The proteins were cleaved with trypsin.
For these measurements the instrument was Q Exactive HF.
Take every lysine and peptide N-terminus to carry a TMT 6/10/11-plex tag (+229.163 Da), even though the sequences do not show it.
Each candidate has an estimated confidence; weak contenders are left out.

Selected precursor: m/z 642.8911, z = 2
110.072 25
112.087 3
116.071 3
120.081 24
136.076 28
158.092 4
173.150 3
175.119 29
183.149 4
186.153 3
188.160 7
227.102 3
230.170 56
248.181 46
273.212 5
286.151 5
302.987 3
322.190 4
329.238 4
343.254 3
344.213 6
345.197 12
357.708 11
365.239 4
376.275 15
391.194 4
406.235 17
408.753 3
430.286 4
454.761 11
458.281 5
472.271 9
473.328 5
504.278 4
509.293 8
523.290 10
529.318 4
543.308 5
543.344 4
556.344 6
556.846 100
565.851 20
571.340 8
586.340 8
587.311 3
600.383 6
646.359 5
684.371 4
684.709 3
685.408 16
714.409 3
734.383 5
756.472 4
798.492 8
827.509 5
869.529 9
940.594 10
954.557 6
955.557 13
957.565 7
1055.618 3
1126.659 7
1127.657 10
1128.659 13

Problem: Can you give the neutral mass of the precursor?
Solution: A neutral mass of 1283.768 Da follows from (m/z − 1.00728) × 2.

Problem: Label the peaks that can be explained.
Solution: y1 (175.119) | y5 (600.383) | y7 (756.472) | y8 (827.509) | y9 (940.594) | b1 (345.197) | b2 (458.281) | b3 (529.318) | b4 (586.340) | b5 (685.408) | b6 (798.492) | b7 (869.529) | y1-NH3 (158.092) | y2-NH3 (286.151) | a2 (430.286) | imm R-NH3 (112.087) | whole tag (230.170)

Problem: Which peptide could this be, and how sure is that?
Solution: DLAGVIAIQR - almost certain, 99%

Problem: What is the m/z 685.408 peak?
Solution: mz=685.408; ion=b5; description=the first 5 residues (DLAGV), charge 1+

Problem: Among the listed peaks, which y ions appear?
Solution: y1, y5, y7, y8 and y9.

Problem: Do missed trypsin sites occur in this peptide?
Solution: No missed sites.

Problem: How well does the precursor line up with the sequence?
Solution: The theoretical m/z is 642.8955, which gives an error of -6.8 ppm.